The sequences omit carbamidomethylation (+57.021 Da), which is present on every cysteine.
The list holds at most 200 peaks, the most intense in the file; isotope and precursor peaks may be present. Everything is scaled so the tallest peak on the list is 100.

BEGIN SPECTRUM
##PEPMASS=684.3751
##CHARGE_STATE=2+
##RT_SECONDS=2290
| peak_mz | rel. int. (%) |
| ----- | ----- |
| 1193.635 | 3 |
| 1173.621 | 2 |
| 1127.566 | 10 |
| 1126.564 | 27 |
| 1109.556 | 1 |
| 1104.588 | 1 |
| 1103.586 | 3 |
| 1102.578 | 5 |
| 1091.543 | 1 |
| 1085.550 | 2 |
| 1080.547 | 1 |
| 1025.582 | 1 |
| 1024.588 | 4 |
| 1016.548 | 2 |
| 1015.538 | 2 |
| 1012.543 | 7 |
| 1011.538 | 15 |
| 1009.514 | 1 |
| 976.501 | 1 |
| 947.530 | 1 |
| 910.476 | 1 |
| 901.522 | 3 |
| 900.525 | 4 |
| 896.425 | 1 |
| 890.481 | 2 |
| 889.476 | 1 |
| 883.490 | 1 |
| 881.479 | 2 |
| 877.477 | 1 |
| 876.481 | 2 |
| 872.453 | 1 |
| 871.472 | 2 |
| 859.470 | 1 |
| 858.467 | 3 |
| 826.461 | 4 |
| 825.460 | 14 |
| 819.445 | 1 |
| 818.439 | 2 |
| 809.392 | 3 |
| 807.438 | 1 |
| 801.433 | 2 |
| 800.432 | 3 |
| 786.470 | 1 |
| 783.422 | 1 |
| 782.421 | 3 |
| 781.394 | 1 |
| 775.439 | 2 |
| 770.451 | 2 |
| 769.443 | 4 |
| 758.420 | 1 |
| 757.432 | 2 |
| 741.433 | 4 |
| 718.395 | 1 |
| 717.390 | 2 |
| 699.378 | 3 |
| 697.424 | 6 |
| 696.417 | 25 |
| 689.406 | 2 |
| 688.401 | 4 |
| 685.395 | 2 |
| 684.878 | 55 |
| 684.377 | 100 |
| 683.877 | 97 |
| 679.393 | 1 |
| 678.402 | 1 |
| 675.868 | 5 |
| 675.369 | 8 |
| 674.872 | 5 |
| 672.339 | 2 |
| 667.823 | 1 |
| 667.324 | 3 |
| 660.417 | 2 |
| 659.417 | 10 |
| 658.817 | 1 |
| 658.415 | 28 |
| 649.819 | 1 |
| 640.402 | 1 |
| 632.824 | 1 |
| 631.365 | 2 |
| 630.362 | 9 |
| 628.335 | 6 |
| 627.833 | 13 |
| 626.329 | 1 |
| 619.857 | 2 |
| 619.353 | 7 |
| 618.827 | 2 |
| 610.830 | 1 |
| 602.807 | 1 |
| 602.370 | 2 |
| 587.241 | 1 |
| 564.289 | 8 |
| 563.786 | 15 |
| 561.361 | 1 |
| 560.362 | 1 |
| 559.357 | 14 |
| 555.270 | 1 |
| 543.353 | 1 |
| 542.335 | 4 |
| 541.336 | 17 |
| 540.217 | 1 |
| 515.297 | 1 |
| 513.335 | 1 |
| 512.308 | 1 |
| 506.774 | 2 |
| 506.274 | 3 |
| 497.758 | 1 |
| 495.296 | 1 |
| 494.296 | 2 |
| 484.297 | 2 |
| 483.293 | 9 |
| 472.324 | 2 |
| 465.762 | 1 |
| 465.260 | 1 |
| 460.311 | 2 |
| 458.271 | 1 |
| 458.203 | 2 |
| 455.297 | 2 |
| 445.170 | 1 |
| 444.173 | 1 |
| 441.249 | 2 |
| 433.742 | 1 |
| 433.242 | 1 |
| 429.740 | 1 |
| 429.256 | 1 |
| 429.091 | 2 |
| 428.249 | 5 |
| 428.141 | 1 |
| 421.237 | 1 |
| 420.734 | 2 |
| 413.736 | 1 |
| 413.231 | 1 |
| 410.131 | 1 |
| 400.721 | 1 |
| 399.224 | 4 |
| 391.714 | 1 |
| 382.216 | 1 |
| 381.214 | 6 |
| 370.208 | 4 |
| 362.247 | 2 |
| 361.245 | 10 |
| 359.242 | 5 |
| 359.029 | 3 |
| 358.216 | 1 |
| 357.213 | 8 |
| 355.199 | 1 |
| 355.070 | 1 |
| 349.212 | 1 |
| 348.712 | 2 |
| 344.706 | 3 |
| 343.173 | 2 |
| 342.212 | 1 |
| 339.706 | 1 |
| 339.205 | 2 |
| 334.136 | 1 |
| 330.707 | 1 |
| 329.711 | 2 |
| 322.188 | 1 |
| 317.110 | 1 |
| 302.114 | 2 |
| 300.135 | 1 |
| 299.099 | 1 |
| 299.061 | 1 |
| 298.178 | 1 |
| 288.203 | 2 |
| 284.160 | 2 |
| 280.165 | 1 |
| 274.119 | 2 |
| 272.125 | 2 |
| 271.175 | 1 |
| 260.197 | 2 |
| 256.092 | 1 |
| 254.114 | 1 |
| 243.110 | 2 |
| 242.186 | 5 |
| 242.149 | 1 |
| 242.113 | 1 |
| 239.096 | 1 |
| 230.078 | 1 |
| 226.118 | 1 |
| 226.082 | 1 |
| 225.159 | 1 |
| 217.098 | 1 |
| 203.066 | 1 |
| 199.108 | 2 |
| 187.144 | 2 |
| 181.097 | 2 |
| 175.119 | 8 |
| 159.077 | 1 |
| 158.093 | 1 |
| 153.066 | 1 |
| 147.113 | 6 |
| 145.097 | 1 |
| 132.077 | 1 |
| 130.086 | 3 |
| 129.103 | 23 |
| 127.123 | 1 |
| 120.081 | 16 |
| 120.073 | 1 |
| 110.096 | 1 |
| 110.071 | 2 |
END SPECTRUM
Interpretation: LKDWEHSIALR
Match probability: 0.99
Other contenders: none in contention
PTMs: none
Elemental formula: C62H98N18O17
Calculated monoisotopic mass: 1366.7357 Da
Precursor mass error: -0.1 ppm
Share of listed intensity explained: 47%
Cleavages seen: 10 of 10
Species: Homo sapiens
What each peak is: 110.07 imm H; 158.09 y1-NH3; 175.12 y1; 225.16 b2-NH3; 242.19 b2; 271.18 y2-NH3; 274.12 internal DW-CO; 288.20 y2; 302.11 internal DW; 339.21 b3-H2O; 342.21 y3-NH3; 348.71 y6++; 349.21 y6++ isotope; 357.21 b3; 358.22 b3 isotope; 359.24 y3; 413.23 y7++; 413.74 y7++ isotope; 455.30 y4-NH3; 472.32 y4; 497.76 y8-NH3++; 506.27 y8++; 506.77 y8++ isotope; 540.22 internal WEHS; 555.27 y9-NH3++; 559.36 y5; 560.36 y5 isotope; 563.79 y9++; 564.29 y9++ isotope; 618.83 y10-H2O++; 627.83 y10++; 628.34 y10++ isotope; 672.34 b5; 675.37 prec-H2O++; 675.87 prec-H2O++ isotope; 678.40 y6-H2O; 679.39 y6-NH3; 684.38 prec++; 684.88 prec++ isotope; 696.42 y6; 697.42 y6 isotope; 809.39 b6; 825.46 y7; 826.46 y7 isotope; 896.43 b7; 1009.51 b8; 1011.54 y8; 1012.54 y8 isotope; 1080.55 b9; 1126.56 y9; 1127.57 y9 isotope; 1193.64 b10

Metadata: The material is from Homo sapiens. The protease here was trypsin. The fragmentation method was HCD.